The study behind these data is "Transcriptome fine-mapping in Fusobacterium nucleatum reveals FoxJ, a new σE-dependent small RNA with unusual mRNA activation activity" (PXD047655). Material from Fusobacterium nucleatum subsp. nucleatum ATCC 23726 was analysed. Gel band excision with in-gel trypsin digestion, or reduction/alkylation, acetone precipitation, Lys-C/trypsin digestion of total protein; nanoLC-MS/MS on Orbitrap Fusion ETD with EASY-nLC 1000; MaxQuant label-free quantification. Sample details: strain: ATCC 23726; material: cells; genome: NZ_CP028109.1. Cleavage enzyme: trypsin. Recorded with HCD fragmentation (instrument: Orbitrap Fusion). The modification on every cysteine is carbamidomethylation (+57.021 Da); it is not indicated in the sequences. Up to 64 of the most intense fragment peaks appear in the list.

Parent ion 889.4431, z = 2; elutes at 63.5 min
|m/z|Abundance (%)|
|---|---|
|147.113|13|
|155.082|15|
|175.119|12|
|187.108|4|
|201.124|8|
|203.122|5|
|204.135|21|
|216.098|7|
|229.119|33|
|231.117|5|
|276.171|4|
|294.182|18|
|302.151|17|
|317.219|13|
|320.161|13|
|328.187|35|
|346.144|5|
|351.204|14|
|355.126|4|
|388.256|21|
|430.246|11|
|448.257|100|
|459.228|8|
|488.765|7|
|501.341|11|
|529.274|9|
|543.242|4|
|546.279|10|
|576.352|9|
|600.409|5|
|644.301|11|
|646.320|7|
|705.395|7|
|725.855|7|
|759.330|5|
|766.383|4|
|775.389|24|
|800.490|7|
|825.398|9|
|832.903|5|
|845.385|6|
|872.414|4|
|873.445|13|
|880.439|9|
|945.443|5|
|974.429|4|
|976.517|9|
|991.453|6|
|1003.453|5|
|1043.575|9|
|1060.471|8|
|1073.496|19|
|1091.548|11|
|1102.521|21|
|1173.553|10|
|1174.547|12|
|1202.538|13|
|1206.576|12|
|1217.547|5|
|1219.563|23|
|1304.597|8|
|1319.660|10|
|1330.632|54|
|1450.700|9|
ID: IDVMLDDRDEKPGFK
Confidence in the match: 99%
Modifications: none; Formula: C77H124N20O26S; Calculated monoisotopic mass: 1776.8716 Da; Mass error: +0.0 ppm; Explained intensity: 65%; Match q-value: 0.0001; Observed mass: 1776.872 Da; Order taken from the database: R8-D9
Peak labels: 448.257 -> y4; 1330.632 -> b11; 328.187 -> b3; 229.119 -> b2; 775.389 -> y13++; 1073.496 -> b9; 294.182 -> y2; 302.151 -> PGF internal; 155.082 -> PG internal; 351.204 -> y3; 147.113 -> y1; 1202.538 -> b10; 1174.547 -> a10; 1206.576 -> y10; 430.246 -> y4-H2O; 1091.548 -> y9; 1319.660 -> y11; 546.279 -> y9++; 1450.700 -> y12; 529.274 -> RDEK internal; 976.517 -> y8; 576.352 -> y5; 880.439 -> parent-H2O++; 201.124 -> a2; 459.228 -> b4; 705.395 -> y6; 488.765 -> y8++; 725.855 -> y12++; 231.117 -> VM internal; 203.122 -> VM-CO internal; 346.144 -> DVM internal; 832.903 -> y14++; 276.171 -> y2-H2O; 766.383 -> y13-H2O++
Another precursor seems to contribute: SSNTDTQNQAEVIALGK, 2+, precursor 888.44. Ions: 204.135 -> y2; 317.219 -> y3; 388.256 -> y4; 501.341 -> y5; 600.409 -> y6; 800.490 -> y8